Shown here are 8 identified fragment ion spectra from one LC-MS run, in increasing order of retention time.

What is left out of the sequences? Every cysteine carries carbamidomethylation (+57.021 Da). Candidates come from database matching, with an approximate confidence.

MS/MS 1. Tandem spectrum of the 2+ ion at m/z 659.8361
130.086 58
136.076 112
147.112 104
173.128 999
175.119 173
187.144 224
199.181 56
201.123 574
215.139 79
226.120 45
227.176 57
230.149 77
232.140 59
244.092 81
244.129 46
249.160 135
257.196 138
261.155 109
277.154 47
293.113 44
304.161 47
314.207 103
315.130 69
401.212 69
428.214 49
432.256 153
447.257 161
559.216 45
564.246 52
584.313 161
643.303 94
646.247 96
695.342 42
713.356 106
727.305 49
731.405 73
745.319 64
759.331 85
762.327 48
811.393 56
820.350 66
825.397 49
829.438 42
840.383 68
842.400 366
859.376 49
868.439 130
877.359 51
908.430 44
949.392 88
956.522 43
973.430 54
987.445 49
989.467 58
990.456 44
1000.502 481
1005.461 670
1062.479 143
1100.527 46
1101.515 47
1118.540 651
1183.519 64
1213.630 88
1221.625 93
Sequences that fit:
#1 SILYEEHSVNK, secure, 99%
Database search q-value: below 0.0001
Protein: Proteasome subunit alpha type (g.9055, A0A1B6GZ99)
Residues: 54-64
Residues whose order the peaks leave open: S1-I2, S8-V9
Matched peaks:
ion	m/z
y1	147.112
y2	261.155
y4	447.257
y5	584.313
y6	713.356
y7	842.400
y8	1005.461
y9	1118.540
b2	201.123
b3	314.207
y1-NH3	130.086
y2-NH3	244.129
y6-H2O	695.342
y8-H2O	987.445
y9-H2O	1100.527
y9-NH3	1101.515
a2	173.128
IL-CO internal	199.181
IL internal	227.176
LY-CO internal	249.160
LY internal	277.154
YE internal	293.113
YEEH internal	559.216
immonium Y	136.076

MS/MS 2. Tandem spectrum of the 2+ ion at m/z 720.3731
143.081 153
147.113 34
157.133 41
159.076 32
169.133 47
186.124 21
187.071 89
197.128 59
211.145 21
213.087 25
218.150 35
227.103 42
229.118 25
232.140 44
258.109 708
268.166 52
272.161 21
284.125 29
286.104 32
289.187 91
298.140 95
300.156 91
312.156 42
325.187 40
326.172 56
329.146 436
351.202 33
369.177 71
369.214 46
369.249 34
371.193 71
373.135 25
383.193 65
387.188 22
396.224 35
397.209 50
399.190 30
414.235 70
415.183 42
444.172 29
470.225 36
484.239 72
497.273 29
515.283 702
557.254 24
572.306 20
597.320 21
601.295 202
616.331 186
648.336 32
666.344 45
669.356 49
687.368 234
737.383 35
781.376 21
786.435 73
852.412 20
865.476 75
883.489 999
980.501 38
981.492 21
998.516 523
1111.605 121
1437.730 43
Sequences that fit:
#1 AADAIDPVATPEAAK, secure, 99%
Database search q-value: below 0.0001
Protein: Vitellogenin domain-containing protein (g.24574, A0A1B6F8A2)
Residues: 249-263
Residues whose order the peaks leave open: P11-E12
Matched peaks:
ion	m/z
y1	147.113
y2	218.150
y3	289.187
y5	515.283
y6	616.331
y7	687.368
y8	786.435
y9	883.489
y10	998.516
y11	1111.605
b2	143.081
b3	258.109
b4	329.146
b6	557.254
y3-NH3	272.161
y5-H2O	497.273
y7-H2O	669.356
y9-H2O	865.476
y10-H2O	980.501
y10-NH3	981.492
AD-CO internal	159.076
PV-CO internal	169.133
AD internal	187.071
PV internal	197.128
DP internal	213.087
PE internal	227.103
ID internal	229.118
PVA internal	268.166
PEA internal	298.140
DAI internal	300.156
DPV internal	312.156
IDP internal	326.172
PEAA internal	369.177
PVAT internal	369.214
ADAI internal	371.193
DPVA internal	383.193
AIDP internal	397.209
ATPE internal	399.190
DAID internal	415.183

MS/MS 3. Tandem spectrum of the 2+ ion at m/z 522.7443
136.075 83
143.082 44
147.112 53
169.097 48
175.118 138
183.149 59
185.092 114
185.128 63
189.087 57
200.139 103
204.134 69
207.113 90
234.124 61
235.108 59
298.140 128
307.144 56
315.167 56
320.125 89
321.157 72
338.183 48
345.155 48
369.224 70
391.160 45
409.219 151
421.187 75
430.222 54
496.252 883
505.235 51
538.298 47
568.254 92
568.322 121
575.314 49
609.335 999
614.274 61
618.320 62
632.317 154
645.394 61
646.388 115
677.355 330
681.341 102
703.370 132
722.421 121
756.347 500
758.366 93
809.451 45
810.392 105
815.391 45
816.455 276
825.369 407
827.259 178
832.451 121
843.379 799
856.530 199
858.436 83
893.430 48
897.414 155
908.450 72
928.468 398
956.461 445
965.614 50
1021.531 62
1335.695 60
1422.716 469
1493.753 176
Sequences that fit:
#1 FSEIFNCK, probable, 90%
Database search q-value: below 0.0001
Protein: Peptidase M13 N-terminal domain-containing protein (g.19840, A0A1B6G491)
Residues: 687-694
Residues whose order the peaks leave open: none
Matched peaks:
ion	m/z
y1	147.112
y2	307.144
y3	421.187
y4	568.254
y5	681.341
y7	897.414
b2	235.108
a2	207.113
Probable second peptide in the scan: AAMRPNDSIISAYR (3+, m/z 522.27): b2 143.082, y1 175.118, y2 338.183, y3 409.219, b4 430.222, y4 496.252, y5 609.335, y6 722.421, b7 756.347, y7 809.451, b8 843.379, b9 956.461, y12 1422.716, y13 1493.753

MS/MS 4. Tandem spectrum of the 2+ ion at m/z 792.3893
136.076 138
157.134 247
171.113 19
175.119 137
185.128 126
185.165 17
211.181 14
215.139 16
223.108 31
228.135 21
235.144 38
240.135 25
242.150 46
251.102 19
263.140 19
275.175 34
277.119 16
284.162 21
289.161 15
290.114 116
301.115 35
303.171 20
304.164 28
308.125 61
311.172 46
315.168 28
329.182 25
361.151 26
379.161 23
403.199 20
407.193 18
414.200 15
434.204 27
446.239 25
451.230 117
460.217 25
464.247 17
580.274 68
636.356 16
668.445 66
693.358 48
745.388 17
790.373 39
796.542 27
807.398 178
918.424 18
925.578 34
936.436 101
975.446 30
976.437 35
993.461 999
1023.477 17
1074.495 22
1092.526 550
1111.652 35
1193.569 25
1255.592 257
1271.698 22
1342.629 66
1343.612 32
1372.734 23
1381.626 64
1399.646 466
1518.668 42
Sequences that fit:
#1 AIGSYVGENLEFER, secure, 99%
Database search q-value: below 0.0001
Protein: Succinyl-CoA:3-ketoacid-coenzyme A transferase (g.39555, A0A1B6GFN6)
Residues: 102-115
Residues whose order the peaks leave open: A1-I2
Matched peaks:
ion	m/z
y1	175.119
y2	304.164
y3	451.230
y4	580.274
y5	693.358
y6	807.398
y7	936.436
y8	993.461
y9	1092.526
y10	1255.592
y11	1342.629
y12	1399.646
b2	185.128
b3	242.150
b4	329.182
y3-NH3	434.204
y6-NH3	790.373
y7-H2O	918.424
y7-NH3++	460.217
y8-H2O	975.446
y8-NH3	976.437
y12-H2O	1381.626
b4-H2O	311.172
a2	157.134
IG internal	171.113
SY-CO internal	223.108
NL internal	228.135
YV-CO internal	235.144
SY internal	251.102
YV internal	263.140
EF internal	277.119
GSY-H2O internal	290.114
GEN internal	301.115
GSY internal	308.125
GSYV internal	407.193
GENL internal	414.200
immonium Y	136.076
Probable second peptide in the scan: LVTCWEKPIIIGR (2+, m/z 792.95): y6 668.445, y7 796.542, y8 925.578, y10 1271.698, y11 1372.734

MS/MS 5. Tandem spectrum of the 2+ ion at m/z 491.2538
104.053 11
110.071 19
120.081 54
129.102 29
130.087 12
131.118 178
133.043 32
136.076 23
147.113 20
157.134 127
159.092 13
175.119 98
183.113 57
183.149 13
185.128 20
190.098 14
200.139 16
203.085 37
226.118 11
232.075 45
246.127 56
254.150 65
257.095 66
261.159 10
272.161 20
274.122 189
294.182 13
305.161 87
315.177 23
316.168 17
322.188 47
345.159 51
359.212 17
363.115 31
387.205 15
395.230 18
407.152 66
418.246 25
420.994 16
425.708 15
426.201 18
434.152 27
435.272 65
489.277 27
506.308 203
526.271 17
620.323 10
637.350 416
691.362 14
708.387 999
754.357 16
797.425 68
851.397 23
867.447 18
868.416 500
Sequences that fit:
#1 LCAMAIFR, secure, 99%
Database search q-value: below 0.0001
Residues whose order the peaks leave open: none
Matched peaks:
ion	m/z
y1	175.119
y2	322.188
y3	435.272
y4	506.308
y5	637.350
y6	708.387
y7	868.416
b2	274.122
b3	345.159
y2-NH3	305.161
y3-NH3	418.246
y4-NH3	489.277
y5-NH3	620.323
y6-NH3	691.362
y7-NH3	851.397
y7-NH3++	426.201
a2	246.127
AM internal	203.085
CA internal	232.075
IF internal	261.159
MAI internal	316.168
CAM internal	363.115
AMAI internal	387.205
CAMA internal	434.152
immonium M	104.053
immonium F	120.081
immonium C(cam)	133.043
Probable second peptide in the scan: ALSALMTFK (2+, m/z 491.28): y1 147.113, b2 185.128, b3 272.161, y2 294.182, y3 395.230, y4 526.271, y7 797.425

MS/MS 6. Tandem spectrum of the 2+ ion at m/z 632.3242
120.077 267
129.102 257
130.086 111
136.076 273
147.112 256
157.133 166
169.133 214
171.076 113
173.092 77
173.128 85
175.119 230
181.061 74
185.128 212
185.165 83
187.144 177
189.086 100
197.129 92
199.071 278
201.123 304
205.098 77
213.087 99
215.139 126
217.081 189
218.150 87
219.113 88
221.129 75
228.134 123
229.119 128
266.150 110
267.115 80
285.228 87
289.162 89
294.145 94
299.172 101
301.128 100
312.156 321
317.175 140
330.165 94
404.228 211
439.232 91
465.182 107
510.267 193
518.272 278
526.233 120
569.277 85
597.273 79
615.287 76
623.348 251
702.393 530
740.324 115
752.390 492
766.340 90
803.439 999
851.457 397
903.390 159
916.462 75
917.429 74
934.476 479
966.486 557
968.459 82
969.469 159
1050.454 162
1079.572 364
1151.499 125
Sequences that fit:
#1 ESLMTAINWAK, secure, 99%
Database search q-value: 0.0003
Residues whose order the peaks leave open: E1-S2, A6-I7
Matched peaks:
ion	m/z
y1	147.112
y2	218.150
y3	404.228
y4	518.272
y6	702.393
y7	803.439
y8	934.476
b2	217.081
b3	330.165
y1-H2O	129.102
y1-NH3	130.086
y2-NH3	201.123
y8-H2O	916.462
b2-H2O	199.071
b3-H2O	312.156
a2	189.086
AIN internal	299.172

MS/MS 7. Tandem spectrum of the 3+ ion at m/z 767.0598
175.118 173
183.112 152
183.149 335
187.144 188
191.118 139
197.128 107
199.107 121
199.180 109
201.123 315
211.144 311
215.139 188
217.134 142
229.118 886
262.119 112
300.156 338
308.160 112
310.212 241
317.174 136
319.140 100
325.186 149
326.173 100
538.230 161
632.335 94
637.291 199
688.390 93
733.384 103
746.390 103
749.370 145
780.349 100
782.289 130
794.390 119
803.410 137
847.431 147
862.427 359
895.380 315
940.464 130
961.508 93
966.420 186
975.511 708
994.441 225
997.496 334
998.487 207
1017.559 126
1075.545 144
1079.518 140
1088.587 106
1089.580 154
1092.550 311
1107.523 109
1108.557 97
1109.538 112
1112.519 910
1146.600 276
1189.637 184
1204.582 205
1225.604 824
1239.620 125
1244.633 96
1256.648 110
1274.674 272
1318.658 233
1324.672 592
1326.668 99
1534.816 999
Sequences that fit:
#1 LDAFGFNPIVIDGHDVEELAK, secure, 99%
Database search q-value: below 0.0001
Residues whose order the peaks leave open: L1-D2, F4-N7, P8-I9, V16-K21
Matched peaks:
ion	m/z
y6	688.390
y7	803.410
y8	940.464
y9	997.496
y10	1112.519
y11	1225.604
y12	1324.672
y14	1534.816
b2	229.118
b3	300.156
a2	201.123
PI-CO internal	183.149
PI internal	211.144
FN internal	262.119
PIV internal	310.212
GFN internal	319.140
NPI internal	325.186

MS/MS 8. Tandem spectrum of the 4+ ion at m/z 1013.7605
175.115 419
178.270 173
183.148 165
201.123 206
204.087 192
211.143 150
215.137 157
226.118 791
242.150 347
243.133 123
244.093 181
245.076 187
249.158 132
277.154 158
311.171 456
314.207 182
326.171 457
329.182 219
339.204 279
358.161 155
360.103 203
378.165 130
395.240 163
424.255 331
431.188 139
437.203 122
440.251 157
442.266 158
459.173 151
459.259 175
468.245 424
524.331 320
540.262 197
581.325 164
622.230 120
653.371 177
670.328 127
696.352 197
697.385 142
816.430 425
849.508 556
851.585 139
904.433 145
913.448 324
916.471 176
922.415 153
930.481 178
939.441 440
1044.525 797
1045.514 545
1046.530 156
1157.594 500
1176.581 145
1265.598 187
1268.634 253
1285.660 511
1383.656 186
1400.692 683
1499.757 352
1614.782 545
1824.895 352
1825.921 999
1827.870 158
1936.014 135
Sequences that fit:
#1 LQSILYVDEDIPQLELDNEPIDVDQLNNYEVLHR, probable, 90%
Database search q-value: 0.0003
Protein: MICOS complex subunit MIC60 (g.31309, A0A1B6GI26)
Residues: 18-51
Residues whose order the peaks leave open: L1-Q2, L5-D10, I11-E19, P20-I21, V31-R34
Matched peaks:
ion	m/z
y4	524.331
y5	653.371
y6	816.430
y7	930.481
y8	1044.525
y9	1157.594
y10	1285.660
y11	1400.692
y12	1499.757
y13	1614.782
y15	1824.895
b2	242.150
b3	329.182
b4	442.266
b10	1176.581
y7-NH3	913.448
y10-NH3	1268.634
y11-NH3	1383.656
b3-H2O	311.171
b4-H2O	424.255
IP-CO internal	183.148
SI internal	201.123
IP internal	211.143
LE-CO internal	215.137
PQ internal	226.118
LE internal	243.133
NE internal	244.093
DE internal	245.076
LY-CO internal	249.158
LY internal	277.154
SIL internal	314.207
DIP internal	326.171
IPQ internal	339.204
EDI internal	358.161
DED internal	360.103
YVD internal	378.165
VDED internal	459.173
PQLE internal	468.245
PIDVD internal	540.262
PQLEL internal	581.325
PQLELD internal	696.352

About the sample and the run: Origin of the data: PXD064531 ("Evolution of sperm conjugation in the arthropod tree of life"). The study traces how sperm conjugation evolved across arthropods and uses comparative proteomics of spermatostyles (sperm conjugate structures) from true bugs to test for molecular convergence with beetles. Spermatostyles pooled from several males were prepared in two replicate samples per species, each split into four gel slices. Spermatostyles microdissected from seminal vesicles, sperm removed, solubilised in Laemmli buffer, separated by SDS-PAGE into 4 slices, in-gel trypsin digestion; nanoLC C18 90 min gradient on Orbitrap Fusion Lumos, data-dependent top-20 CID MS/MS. Conditions of this sample: organism: Cuerna striata; material: spermatostyles (pooled from several males); extract: SDS-PAGE gel slice, in-gel tryptic digest; fraction: gel slice 2. Proteins were digested with trypsin. The experiment used Orbitrap Fusion Lumos as its mass spectrometer.